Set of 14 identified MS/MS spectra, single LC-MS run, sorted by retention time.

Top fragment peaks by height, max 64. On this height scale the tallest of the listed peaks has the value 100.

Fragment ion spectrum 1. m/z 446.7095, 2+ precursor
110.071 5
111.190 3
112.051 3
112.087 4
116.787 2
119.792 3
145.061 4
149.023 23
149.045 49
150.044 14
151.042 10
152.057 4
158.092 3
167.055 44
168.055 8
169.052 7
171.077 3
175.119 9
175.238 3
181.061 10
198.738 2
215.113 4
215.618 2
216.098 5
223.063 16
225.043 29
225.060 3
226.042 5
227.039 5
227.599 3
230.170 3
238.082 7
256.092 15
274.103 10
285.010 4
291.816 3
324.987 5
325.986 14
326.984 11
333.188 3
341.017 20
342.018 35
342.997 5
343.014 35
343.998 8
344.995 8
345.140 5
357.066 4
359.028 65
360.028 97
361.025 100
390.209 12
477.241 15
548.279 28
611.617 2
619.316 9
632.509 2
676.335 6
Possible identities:
1. [+42.0106]-SSGAASGTGR [90%]
Calculated mass: 891.4046 Da
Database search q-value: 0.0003
Marked peaks: 175.119 y1 | 333.188 y3 | 390.209 y4 | 477.241 y5 | 548.279 y6 | 619.316 y7 | 676.335 y8 | 274.103 b3 | 345.140 b4 | 158.092 y1-NH3 | 215.113 y2-NH3 | 256.092 b3-H2O | 112.087 imm R-NH3

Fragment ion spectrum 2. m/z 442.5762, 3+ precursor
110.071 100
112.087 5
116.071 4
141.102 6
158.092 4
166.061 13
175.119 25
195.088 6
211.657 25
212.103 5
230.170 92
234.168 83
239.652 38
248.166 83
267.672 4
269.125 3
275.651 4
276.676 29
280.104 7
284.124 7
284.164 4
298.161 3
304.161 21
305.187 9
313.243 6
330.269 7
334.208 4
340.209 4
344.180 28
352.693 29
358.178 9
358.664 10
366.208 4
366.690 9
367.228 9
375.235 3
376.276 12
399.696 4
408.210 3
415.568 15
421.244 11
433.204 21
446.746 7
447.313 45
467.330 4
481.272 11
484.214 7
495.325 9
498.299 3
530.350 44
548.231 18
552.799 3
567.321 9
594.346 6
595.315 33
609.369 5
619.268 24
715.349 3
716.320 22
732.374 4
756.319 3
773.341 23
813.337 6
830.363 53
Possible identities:
1. [+229.1629]-HNNHM[+15.9949]AK[+229.1629] [99%]
Calculated mass: 1324.7076 Da
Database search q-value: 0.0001
Marked peaks: 376.276 y1 | 447.313 y2 | 594.346 y3 | 366.208 y4++ | 367.228 b1 | 481.272 b2 | 595.315 b3 | 298.161 b3++ | 732.374 b4 | 366.690 b4++ | 530.350 y3-CH4SO | 334.208 y4-CH4SO++ | 715.349 b4-NH3 | 358.178 b4-NH3++ | 567.321 a3 | 421.244 prec-CH4SO+++ | 110.071 imm H | 230.170 whole tag

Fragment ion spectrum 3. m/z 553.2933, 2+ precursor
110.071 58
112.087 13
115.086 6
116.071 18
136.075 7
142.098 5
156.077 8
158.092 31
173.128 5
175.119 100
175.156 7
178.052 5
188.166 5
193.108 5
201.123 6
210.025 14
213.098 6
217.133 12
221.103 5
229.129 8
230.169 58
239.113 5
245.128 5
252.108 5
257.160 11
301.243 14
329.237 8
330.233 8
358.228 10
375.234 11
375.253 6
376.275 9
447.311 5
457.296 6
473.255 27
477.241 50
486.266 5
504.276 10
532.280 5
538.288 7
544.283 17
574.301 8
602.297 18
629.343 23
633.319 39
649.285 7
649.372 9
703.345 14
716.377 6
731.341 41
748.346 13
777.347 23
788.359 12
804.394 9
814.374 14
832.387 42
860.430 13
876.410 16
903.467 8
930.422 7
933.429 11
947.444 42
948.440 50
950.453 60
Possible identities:
1. [+229.1629]-VGAGDSSGAR [85%]
Calculated mass: 1104.5726 Da
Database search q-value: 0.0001
Marked peaks: 175.119 y1 | 477.241 y5 | 649.285 y7 | 777.347 y9 | 329.237 b1 | 457.296 b3 | 629.343 b5 | 716.377 b6 | 860.430 b8 | 158.092 y1-NH3 | 229.129 y2-NH3 | 301.243 a1 | 544.283 prec-H2O++ | 112.087 imm R-NH3 | 230.169 whole tag
Further peaks fit a co-eluting peptide: [+229.1629]-QDEETVR (2+, m/z 553.29): 375.234 y3 | 473.255 b2 | 504.276 y4 | 602.297 b3 | 633.319 y5 | 731.341 b4 | 748.346 y6 | 832.387 b5

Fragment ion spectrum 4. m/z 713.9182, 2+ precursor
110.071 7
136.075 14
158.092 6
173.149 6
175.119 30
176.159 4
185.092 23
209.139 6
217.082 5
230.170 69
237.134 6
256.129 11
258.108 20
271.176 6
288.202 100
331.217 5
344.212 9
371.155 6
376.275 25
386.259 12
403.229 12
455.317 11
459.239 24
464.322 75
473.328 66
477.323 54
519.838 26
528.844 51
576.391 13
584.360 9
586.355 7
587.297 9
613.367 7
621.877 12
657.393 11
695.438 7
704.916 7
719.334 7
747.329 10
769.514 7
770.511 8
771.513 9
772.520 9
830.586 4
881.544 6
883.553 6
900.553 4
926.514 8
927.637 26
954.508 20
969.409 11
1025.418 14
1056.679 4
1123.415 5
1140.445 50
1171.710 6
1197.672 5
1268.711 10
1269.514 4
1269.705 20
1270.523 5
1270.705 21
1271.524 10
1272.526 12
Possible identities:
1. [+42.0106]-AAADEPK[+229.1629]PK[+229.1629] [99%]
Calculated mass: 1425.8233 Da
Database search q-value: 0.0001
Marked peaks: 376.275 y1 | 473.328 y2 | 830.586 y3 | 927.637 y4 | 464.322 y4++ | 1056.679 y5 | 528.844 y5++ | 1171.710 y6 | 586.355 y6++ | 621.877 y7++ | 657.393 y8++ | 185.092 b2 | 256.129 b3 | 371.155 b4 | 954.508 b7 | 455.317 y2-H2O | 519.838 y5-H2O++ | 613.367 y7-NH3++ | 926.514 a7 | 704.916 prec-H2O++ | 258.108 int(AAD) | 584.360 int(EPK[+229.1629]) | 230.170 whole tag

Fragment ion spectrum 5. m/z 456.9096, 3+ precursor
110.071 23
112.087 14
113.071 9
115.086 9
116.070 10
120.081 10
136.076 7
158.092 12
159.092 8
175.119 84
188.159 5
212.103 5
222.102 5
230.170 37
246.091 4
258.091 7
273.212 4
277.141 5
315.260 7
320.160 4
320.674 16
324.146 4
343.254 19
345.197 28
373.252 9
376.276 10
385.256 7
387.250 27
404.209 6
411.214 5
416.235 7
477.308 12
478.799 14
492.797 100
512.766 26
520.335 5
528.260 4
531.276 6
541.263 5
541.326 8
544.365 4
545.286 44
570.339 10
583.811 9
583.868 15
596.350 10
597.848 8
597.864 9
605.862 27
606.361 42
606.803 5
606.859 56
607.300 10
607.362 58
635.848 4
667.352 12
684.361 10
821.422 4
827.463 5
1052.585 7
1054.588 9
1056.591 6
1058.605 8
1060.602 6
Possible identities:
1. [+229.1629]-DWHRPC[+57.0215]LR [99%]
Calculated mass: 1367.7084 Da
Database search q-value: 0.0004
Marked peaks: 175.119 y1 | 545.286 y4 | 512.766 y7++ | 345.197 b1 | 531.276 b2 | 541.263 b6++ | 158.092 y1-NH3 | 528.260 y4-NH3 | 684.361 y5-NH3 | 821.422 y6-NH3 | 411.214 y6-NH3++ | 404.209 b4-NH3++ | 110.071 imm H | 112.087 imm R-NH3 | 159.092 imm W | 230.170 whole tag

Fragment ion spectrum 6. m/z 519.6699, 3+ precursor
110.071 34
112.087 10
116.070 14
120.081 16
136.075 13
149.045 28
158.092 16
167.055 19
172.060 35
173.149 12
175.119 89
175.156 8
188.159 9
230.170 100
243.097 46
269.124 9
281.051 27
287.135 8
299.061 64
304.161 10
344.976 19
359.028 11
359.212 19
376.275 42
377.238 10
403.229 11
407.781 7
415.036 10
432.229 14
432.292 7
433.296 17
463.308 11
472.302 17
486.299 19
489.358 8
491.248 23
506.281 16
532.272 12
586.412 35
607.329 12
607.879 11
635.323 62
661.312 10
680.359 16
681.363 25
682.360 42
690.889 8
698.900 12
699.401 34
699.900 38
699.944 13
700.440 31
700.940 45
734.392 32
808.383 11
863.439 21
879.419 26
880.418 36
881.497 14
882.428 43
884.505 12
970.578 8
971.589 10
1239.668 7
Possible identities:
1. [+229.1629]-K[+229.1629]GPTEPLK[+229.1629] [90%]
Calculated mass: 1555.9906 Da
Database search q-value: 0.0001
Marked peaks: 376.275 y1 | 489.358 y2 | 586.412 y3 | 970.578 y7 | 971.589 b5 | 486.299 b5++ | 230.170 whole tag

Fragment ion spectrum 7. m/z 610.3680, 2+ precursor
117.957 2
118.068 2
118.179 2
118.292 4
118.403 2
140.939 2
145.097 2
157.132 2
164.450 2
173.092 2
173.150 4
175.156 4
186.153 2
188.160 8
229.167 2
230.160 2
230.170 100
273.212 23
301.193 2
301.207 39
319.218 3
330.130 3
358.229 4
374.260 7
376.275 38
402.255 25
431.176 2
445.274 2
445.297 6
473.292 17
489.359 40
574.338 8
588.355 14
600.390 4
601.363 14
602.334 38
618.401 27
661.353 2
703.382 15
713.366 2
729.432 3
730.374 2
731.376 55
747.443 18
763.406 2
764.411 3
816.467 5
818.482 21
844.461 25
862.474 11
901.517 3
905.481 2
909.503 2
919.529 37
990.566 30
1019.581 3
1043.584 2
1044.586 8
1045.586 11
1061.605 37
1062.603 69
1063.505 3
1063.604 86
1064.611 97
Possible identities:
1. [+229.1629]-ATAEELK[+229.1629] [99%]
Calculated mass: 1218.7225 Da
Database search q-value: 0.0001
Marked peaks: 376.275 y1 | 489.359 y2 | 618.401 y3 | 747.443 y4 | 818.482 y5 | 919.529 y6 | 301.207 b1 | 402.255 b2 | 473.292 b3 | 602.334 b4 | 731.376 b5 | 844.461 b6 | 600.390 y3-H2O | 729.432 y4-H2O | 901.517 y6-H2O | 713.366 b5-H2O | 273.212 a1 | 374.260 a2 | 445.297 a3 | 574.338 a4 | 703.382 a5 | 816.467 a6 | 601.363 prec-H2O++ | 145.097 int(TA-CO) | 173.092 int(TA) | 330.130 int(AEE) | 431.176 int(TAEE) | 230.170 whole tag

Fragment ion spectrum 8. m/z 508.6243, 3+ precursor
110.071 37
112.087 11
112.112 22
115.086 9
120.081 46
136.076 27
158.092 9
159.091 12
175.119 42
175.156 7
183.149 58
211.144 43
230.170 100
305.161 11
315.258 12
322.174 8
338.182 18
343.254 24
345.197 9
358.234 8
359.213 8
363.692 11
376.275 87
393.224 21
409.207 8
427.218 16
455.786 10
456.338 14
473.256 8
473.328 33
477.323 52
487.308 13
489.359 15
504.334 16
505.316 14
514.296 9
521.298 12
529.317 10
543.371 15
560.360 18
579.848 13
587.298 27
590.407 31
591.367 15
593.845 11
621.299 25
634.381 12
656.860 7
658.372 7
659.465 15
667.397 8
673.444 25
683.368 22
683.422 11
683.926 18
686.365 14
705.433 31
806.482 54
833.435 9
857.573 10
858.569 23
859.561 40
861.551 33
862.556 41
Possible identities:
1. [+229.1629]-QYLLRPGEYR [85%]
Calculated mass: 1522.8459 Da
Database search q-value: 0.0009
Marked peaks: 175.119 y1 | 338.182 y2 | 621.299 y5 | 358.234 b1 | 521.298 b2 | 634.381 b3 | 529.317 b7++ | 593.845 b8++ | 158.092 y1-NH3 | 112.087 imm R-NH3 | 136.076 imm Y | 230.170 whole tag
Further peaks fit a co-eluting peptide: [+229.1629]-DQNVFVSQK[+229.1629] (3+, m/z 508.29): 376.275 y1 | 473.256 b2 | 504.334 y2 | 587.298 b3 | 591.367 y3 | 686.365 b4 | 833.435 b5

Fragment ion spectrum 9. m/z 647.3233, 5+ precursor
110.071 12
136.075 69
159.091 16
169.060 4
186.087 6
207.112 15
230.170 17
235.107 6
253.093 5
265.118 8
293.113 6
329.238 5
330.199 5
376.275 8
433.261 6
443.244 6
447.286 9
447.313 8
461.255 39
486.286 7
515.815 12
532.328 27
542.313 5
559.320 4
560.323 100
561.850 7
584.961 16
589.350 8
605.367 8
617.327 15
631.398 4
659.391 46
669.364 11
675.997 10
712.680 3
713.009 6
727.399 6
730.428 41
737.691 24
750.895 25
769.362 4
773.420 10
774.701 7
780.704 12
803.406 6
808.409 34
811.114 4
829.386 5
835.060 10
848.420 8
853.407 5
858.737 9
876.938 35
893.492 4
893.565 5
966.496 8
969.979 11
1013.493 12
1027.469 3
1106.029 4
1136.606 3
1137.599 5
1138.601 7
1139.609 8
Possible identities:
1. [+229.1629]-GSSVVAYEGQSWHDYC[+57.0215]FHC[+57.0215]K[+229.1629]K[+229.1629] [99%]
Calculated mass: 3231.5839 Da
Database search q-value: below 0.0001
Marked peaks: 376.275 y1 | 893.565 y3 | 447.286 y3++ | 515.815 y4++ | 589.350 y5++ | 669.364 y6++ | 750.895 y7++ | 808.409 y8++ | 876.938 y9++ | 584.961 y9+++ | 969.979 y10++ | 1013.493 y11++ | 675.997 y11+++ | 1106.029 y13++ | 737.691 y13+++ | 780.704 y14+++ | 835.060 y15+++ | 858.737 y16+++ | 461.255 b3 | 560.323 b4 | 659.391 b5 | 730.428 b6 | 893.492 b7 | 443.244 b3-H2O | 542.313 b4-H2O | 433.261 a3 | 532.328 a4 | 631.398 a5 | 186.087 int(GQ) | 207.112 int(AY-CO) | 235.107 int(AY) | 253.093 int(HD) | 265.118 int(YE-CO) | 293.113 int(YE) | 110.071 imm H | 136.075 imm Y | 159.091 imm W | 230.170 whole tag

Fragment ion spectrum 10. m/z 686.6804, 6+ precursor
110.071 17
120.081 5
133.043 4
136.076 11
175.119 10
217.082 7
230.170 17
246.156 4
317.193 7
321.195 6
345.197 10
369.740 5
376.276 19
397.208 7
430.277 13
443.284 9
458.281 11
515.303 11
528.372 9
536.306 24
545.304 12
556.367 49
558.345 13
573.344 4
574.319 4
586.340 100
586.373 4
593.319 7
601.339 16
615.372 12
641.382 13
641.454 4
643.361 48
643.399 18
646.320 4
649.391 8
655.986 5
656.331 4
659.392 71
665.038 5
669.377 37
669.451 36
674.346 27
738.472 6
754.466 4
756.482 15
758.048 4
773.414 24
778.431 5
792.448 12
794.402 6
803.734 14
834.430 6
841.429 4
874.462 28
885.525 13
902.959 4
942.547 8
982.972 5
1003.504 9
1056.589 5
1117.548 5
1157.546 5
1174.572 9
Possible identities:
1. [+229.1629]-ESEK[+229.1629]ENYLSEHC[+57.0215]PPLHIPGSMSEVQELC[+57.0215]K[+229.1629] [90%]
Calculated mass: 4114.0418 Da
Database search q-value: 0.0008
Marked peaks: 376.276 y1 | 536.306 y2 | 649.391 y3 | 778.431 y4 | 834.430 b10++ | 902.959 b11++ | 982.972 b12++ | 758.048 b15+++ | 803.734 b16+++ | 841.429 b17+++ | 110.071 imm H | 133.043 imm C(cam) | 136.076 imm Y | 230.170 whole tag
Further peaks fit a co-eluting peptide: [+229.1629]-GVGIISEGNETVEDIAAR (3+, m/z 687.03): 175.119 y1 | 246.156 y2 | 317.193 y3 | 430.277 y4 | 443.284 b3 | 545.304 y5 | 556.367 b4 | 669.451 b5 | 674.346 y6 | 756.482 b6 | 773.414 y7 | 874.462 y8 | 885.525 b7 | 942.547 b8 | 1003.504 y9 | 1056.589 b9 | 1117.548 y10 | 1174.572 y11

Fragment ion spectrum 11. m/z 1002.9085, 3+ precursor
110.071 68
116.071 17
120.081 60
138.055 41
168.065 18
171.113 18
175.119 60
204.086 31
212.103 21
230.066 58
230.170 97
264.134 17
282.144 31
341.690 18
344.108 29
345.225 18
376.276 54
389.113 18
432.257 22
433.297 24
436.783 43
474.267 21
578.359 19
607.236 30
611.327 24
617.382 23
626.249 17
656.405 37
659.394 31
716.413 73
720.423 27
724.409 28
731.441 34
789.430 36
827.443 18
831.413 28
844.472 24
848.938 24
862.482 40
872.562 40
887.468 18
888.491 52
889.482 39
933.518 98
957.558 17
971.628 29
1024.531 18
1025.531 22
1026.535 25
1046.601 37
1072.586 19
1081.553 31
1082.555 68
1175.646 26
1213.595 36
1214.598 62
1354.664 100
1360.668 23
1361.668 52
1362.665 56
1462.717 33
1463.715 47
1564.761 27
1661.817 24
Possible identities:
1. [+229.1629]-IK[+229.1629]GDVPSVGLEGPNIDLQGPEGK[+229.1629] [99%]
Calculated mass: 3005.7006 Da
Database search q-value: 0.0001
Marked peaks: 376.276 y1 | 433.297 y2 | 659.394 y4 | 716.413 y5 | 844.472 y6 | 957.558 y7 | 1072.586 y8 | 872.562 b4 | 436.783 b4++ | 971.628 b5 | 578.359 b7++ | 656.405 b9++ | 827.443 y6-NH3 | 230.170 whole tag

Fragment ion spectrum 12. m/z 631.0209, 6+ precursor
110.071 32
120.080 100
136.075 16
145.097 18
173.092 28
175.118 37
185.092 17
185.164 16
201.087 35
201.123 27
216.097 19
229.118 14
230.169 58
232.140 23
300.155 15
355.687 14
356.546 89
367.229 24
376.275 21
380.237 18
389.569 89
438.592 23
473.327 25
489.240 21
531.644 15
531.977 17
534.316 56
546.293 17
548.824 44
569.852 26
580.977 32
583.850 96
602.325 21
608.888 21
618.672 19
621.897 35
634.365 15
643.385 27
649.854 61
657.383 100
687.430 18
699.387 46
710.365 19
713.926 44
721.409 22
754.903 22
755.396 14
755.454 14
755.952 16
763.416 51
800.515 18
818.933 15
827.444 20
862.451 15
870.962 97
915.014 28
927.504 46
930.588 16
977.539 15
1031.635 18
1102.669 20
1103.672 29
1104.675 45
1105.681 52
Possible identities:
1. [+229.1629]-HIDDK[+229.1629]VFLTTAEVISQQVSDK[+229.1629]HLQEGR [99%]
Calculated mass: 3780.0779 Da
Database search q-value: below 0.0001
Marked peaks: 175.118 y1 | 232.140 y2 | 489.240 y4 | 602.325 y5 | 548.824 y7++ | 649.854 y9++ | 699.387 y10++ | 763.416 y11++ | 827.444 y12++ | 870.962 y13++ | 580.977 y13+++ | 927.504 y14++ | 618.672 y14+++ | 367.229 b1 | 710.365 b4 | 355.687 b4++ | 534.316 b5++ | 356.546 b5+++ | 583.850 b6++ | 389.569 b6+++ | 657.383 b7++ | 438.592 b7+++ | 713.926 b8++ | 915.014 b12++ | 754.903 y11-NH3++ | 818.933 y12-NH3++ | 862.451 y13-NH3++ | 145.097 int(TA-CO) | 173.092 int(TA) | 201.087 int(AE) | 201.123 int(IS) | 216.097 int(SQ) | 229.118 int(ID) | 300.155 int(AEV) | 110.071 imm H | 120.080 imm F | 230.169 whole tag

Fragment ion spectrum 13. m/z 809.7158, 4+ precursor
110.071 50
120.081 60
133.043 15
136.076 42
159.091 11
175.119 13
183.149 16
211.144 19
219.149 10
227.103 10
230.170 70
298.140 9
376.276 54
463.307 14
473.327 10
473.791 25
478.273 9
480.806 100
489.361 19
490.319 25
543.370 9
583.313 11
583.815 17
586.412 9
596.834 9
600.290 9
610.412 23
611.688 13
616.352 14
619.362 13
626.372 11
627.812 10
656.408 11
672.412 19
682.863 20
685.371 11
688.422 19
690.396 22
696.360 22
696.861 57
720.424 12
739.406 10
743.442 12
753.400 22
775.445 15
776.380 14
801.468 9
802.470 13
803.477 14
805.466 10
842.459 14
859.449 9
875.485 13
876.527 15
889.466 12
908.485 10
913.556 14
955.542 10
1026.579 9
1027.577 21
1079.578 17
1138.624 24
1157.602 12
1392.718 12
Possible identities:
1. [+229.1629]-TVLELQYVLDK[+229.1629]LGDDDVRTDLK[+229.1629] [90%]
Calculated mass: 3234.8320 Da
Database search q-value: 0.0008
Marked peaks: 376.276 y1 | 489.361 y2 | 480.806 y6++ | 611.688 y12+++ | 543.370 b3 | 672.412 b4 | 913.556 b6 | 1138.624 b16++ | 805.466 prec-NH3++++ | 136.076 imm Y | 230.170 whole tag

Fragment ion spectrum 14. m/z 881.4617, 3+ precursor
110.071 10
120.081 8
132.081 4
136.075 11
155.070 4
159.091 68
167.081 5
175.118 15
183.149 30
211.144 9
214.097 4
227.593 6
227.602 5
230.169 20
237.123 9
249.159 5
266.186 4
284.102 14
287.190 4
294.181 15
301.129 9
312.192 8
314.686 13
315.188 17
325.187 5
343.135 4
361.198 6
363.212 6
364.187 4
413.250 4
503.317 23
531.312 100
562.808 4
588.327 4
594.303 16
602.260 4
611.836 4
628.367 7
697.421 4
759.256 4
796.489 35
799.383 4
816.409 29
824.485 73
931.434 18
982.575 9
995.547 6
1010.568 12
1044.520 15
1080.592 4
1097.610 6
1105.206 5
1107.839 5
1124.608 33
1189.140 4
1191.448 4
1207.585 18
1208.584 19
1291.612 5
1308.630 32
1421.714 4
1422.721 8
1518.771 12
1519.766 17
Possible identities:
1. [+229.1629]-GPFPPVWNPITYLDNNNLWR [99%]
Calculated mass: 2641.3644 Da
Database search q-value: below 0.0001
Marked peaks: 175.118 y1 | 361.198 y2 | 588.327 y4 | 816.409 y6 | 931.434 y7 | 1044.520 y8 | 1207.585 y9 | 1308.630 y10 | 1421.714 y11 | 1518.771 y12 | 287.190 b1 | 531.312 b3 | 628.367 b4 | 824.485 b6 | 1010.568 b7 | 1124.608 b8 | 799.383 y6-NH3 | 1291.612 y10-NH3 | 503.317 a3 | 796.489 a6 | 982.575 a7 | 183.149 int(PI-CO) | 211.144 int(PI) | 294.181 int(PPV) | 301.129 int(WN) | 312.192 int(PIT) | 325.187 int(NPI) | 343.135 int(NNN) | 594.303 int(PPVWN) | 120.081 imm F | 136.075 imm Y | 159.091 imm W | 230.169 whole tag | 1208.584 y9 isotope | 1519.766 y12 isotope

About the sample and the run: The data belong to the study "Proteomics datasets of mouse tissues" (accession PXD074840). The sample is from Mus musculus. Conditions of this sample: strain: C57BL/6N; sex: male and female mixed in TMT set. Peptides were generated by digestion with trypsin. MS instrument: Orbitrap Exploris 240 | fragmentation: HCD.